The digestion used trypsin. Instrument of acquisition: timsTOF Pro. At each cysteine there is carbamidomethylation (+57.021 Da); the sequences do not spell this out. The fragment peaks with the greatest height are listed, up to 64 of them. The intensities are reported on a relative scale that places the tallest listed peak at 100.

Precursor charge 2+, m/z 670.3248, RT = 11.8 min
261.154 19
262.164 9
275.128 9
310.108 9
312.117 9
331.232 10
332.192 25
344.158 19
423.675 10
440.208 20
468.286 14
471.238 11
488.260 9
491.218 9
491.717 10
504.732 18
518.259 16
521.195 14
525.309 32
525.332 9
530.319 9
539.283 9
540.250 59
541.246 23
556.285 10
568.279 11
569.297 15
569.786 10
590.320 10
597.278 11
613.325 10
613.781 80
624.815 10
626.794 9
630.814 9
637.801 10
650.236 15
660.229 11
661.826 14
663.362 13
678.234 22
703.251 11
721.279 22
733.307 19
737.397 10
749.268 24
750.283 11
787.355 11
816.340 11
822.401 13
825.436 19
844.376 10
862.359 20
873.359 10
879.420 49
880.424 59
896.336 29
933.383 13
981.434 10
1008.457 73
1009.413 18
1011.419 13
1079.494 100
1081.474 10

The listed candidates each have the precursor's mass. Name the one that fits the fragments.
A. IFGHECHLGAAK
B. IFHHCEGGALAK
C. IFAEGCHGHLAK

IFAEGCHGHLAK, option C. Matched b and y ions: 4 for A, 6 for B and 15 for C.

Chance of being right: 99%
Peak annotations:
261.154  b2
331.232  y3
332.192  b3
440.208  y8(2+)
468.286  y4
504.732  y9(2+)
518.259  b5
525.309  y5
540.250  y10(2+)
597.278  b11(2+)
613.781  y11(2+)
661.826  precursor-NH3(2+)
822.401  y7
879.420  y8
1008.457  y9
1009.413  b9
1079.494  y10